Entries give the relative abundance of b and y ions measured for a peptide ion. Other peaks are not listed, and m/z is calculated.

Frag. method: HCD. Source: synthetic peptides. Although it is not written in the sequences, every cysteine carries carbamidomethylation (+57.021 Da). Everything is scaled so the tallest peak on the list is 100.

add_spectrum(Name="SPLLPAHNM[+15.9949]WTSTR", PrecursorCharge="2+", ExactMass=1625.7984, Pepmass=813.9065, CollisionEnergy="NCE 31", ions=[
    (175.119, 7, "y1"),
    (185.092, 22, "b2"),
    (298.176, 100, "b3"),
    (363.199, 2, "y3"),
    (411.260, 24, "b4"),
    (464.246, 2, "y4"),
    (524.735, 14, "y8²⁺"),
    (560.254, 5, "y9²⁺"),
    (608.780, 61, "y10²⁺"),
    (650.326, 5, "y5"),
    (665.322, 15, "y11²⁺"),
    (721.864, 1, "y12²⁺"),
    (770.390, 1, "y13²⁺"),
    (797.361, 2, "y6"),
    (911.404, 10, "y7"),
    (1048.463, 16, "y8"),
    (1119.500, 8, "y9"),
    (1216.553, 81, "y10"),
    (1329.637, 7, "y11"),
    (1442.721, 2, "y12")
])

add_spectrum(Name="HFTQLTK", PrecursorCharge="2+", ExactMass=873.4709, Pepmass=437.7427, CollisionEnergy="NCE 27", ions=[
    (147.113, 51, "y1"),
    (248.160, 48, "y2"),
    (257.624, 5, "b4²⁺"),
    (285.135, 53, "b2"),
    (361.245, 13, "y3"),
    (364.690, 20, "b6²⁺"),
    (386.182, 2, "b3"),
    (489.303, 4, "y4"),
    (514.241, 38, "b4"),
    (590.351, 61, "y5"),
    (627.325, 53, "b5"),
    (728.373, 23, "b6"),
    (737.419, 100, "y6")
])

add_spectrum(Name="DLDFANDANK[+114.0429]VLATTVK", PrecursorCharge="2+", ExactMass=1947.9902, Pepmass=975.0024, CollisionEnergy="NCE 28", ions=[
    (147.113, 14, "y1"),
    (229.118, 20, "b2"),
    (246.181, 14, "y2"),
    (344.145, 100, "b3"),
    (347.229, 35, "y3"),
    (448.277, 50, "y4"),
    (491.214, 34, "b4"),
    (519.314, 69, "y5"),
    (562.251, 33, "b5"),
    (609.773, 2, "b10²⁺"),
    (632.398, 75, "y6"),
    (637.359, 4, "y11²⁺"),
    (676.294, 10, "b6"),
    (694.381, 23, "y12²⁺"),
    (715.849, 5, "b12²⁺"),
    (729.899, 39, "y13²⁺"),
    (731.466, 46, "y7"),
    (751.368, 6, "b13²⁺"),
    (791.321, 14, "b7"),
    (801.892, 3, "b14²⁺"),
    (803.433, 60, "y14²⁺"),
    (852.415, 13, "b15²⁺"),
    (860.947, 45, "y15²⁺"),
    (862.358, 8, "b8"),
    (917.489, 11, "y16²⁺"),
    (973.604, 24, "y8"),
    (976.401, 5, "b9"),
    (1087.647, 36, "y9"),
    (1158.684, 52, "y10"),
    (1218.539, 12, "b10"),
    (1273.711, 48, "y11"),
    (1317.607, 12, "b11"),
    (1387.754, 84, "y12"),
    (1430.691, 14, "b12"),
    (1458.791, 48, "y13"),
    (1501.728, 10, "b13"),
    (1602.776, 5, "b14"),
    (1605.859, 6, "y14"),
    (1703.823, 3, "b15"),
    (1720.886, 4, "y15")
])

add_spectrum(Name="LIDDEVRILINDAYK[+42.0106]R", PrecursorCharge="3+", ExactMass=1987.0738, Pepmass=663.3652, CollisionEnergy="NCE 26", ions=[
    (175.119, 2, "y1"),
    (227.175, 7, "b2"),
    (342.202, 2, "b3"),
    (477.766, 3, "b8²⁺"),
    (508.288, 2, "y3"),
    (534.308, 2, "b9²⁺"),
    (579.325, 4, "y4"),
    (652.378, 2, "y10²⁺"),
    (694.352, 3, "y5"),
    (701.912, 4, "y11²⁺"),
    (766.433, 4, "y12²⁺"),
    (808.395, 8, "y6"),
    (823.947, 11, "y13²⁺"),
    (841.441, 2, "b7"),
    (881.460, 100, "y14²⁺"),
    (921.479, 4, "y7"),
    (938.002, 13, "y15²⁺"),
    (954.525, 4, "b8"),
    (1067.609, 4, "b9"),
    (1180.694, 1, "b10")
])

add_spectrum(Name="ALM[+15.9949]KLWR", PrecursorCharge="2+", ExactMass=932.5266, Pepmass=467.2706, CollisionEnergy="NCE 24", ions=[
    (175.119, 13, "y1"),
    (185.128, 28, "b2"),
    (301.692, 2, "y4²⁺"),
    (332.164, 11, "b3"),
    (361.198, 23, "y2"),
    (375.210, 100, "y5²⁺"),
    (431.752, 43, "y6²⁺"),
    (460.259, 8, "b4"),
    (474.282, 42, "y3"),
    (573.343, 5, "b5"),
    (602.377, 49, "y4"),
    (749.413, 41, "y5")
])

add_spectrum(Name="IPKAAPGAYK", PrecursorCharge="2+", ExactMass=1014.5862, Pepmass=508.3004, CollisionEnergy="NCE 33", ions=[
    (147.113, 13, "y1"),
    (211.144, 6, "b2"),
    (310.176, 9, "y2"),
    (339.239, 2, "b3"),
    (381.213, 2, "y3"),
    (403.232, 22, "y8²⁺"),
    (410.276, 3, "b4"),
    (438.235, 1, "y4"),
    (451.758, 100, "y9²⁺"),
    (481.313, 2, "b5"),
    (535.287, 44, "y5"),
    (606.325, 17, "y6"),
    (677.362, 59, "y7"),
    (706.425, 4, "b8"),
    (805.457, 32, "y8"),
    (869.488, 2, "b9"),
    (902.509, 15, "y9")
])

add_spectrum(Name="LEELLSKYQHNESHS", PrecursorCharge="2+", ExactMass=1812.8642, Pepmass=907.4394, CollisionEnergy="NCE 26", ions=[
    (243.109, 49, "y2"),
    (243.134, 48, "b2"),
    (330.141, 43, "y3"),
    (372.177, 100, "b3"),
    (485.261, 60, "b4"),
    (573.226, 43, "y5"),
    (710.285, 47, "y6"),
    (721.855, 32, "y12²⁺"),
    (786.376, 36, "y13²⁺"),
    (854.918, 62, "b14²⁺"),
    (1001.407, 73, "y8"),
    (1129.502, 51, "y9"),
    (1216.534, 89, "y10"),
    (1241.652, 27, "b10"),
    (1329.618, 22, "y11"),
    (1484.738, 29, "b12")
])

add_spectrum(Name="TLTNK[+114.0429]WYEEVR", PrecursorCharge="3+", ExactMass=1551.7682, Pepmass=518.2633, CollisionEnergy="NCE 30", ions=[
    (175.119, 16, "y1"),
    (215.139, 38, "b2"),
    (274.187, 28, "y2"),
    (316.187, 4, "b3"),
    (348.172, 6, "y5²⁺"),
    (403.230, 27, "y3"),
    (429.727, 2, "b6²⁺"),
    (430.230, 4, "b4"),
    (441.211, 8, "y6²⁺"),
    (532.273, 81, "y4"),
    (562.280, 19, "y7²⁺"),
    (619.302, 7, "y8²⁺"),
    (669.826, 27, "y9²⁺"),
    (672.367, 7, "b5"),
    (695.336, 100, "y5"),
    (726.367, 3, "y10²⁺"),
    (858.447, 4, "b6"),
    (881.415, 49, "y6"),
    (1123.553, 8, "y7")
])

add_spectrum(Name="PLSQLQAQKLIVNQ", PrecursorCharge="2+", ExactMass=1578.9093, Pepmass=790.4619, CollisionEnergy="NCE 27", ions=[
    (147.076, 38, "y1"),
    (211.144, 27, "b2"),
    (261.119, 100, "y2"),
    (298.176, 17, "b3"),
    (360.188, 39, "y3"),
    (426.235, 26, "b4"),
    (473.272, 8, "y4"),
    (497.788, 4, "b9²⁺"),
    (521.306, 3, "y9²⁺"),
    (539.319, 25, "b5"),
    (554.330, 31, "b10²⁺"),
    (586.356, 4, "y5"),
    (610.872, 14, "b11²⁺"),
    (660.406, 8, "b12²⁺"),
    (667.377, 22, "b6"),
    (685.394, 1, "y12²⁺"),
    (714.451, 10, "y6"),
    (717.427, 12, "b13²⁺"),
    (738.414, 12, "b7"),
    (842.509, 6, "y7"),
    (866.473, 12, "b8"),
    (913.547, 12, "y8"),
    (994.568, 7, "b9"),
    (1041.605, 11, "y9"),
    (1107.652, 14, "b10"),
    (1154.689, 8, "y10"),
    (1220.736, 29, "b11"),
    (1282.748, 2, "y11"),
    (1319.805, 26, "b12"),
    (1369.780, 9, "y12"),
    (1433.848, 4, "b13")
])

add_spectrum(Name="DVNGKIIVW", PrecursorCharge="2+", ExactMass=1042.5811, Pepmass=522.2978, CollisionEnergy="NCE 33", ions=[
    (205.097, 100, "y1"),
    (215.103, 28, "b2"),
    (304.166, 30, "y2"),
    (329.146, 8, "b3"),
    (386.167, 10, "b4"),
    (514.262, 15, "b5"),
    (627.346, 52, "b6"),
    (658.429, 2, "y5"),
    (715.450, 8, "y6"),
    (740.430, 52, "b7"),
    (829.493, 21, "y7"),
    (839.499, 23, "b8")
])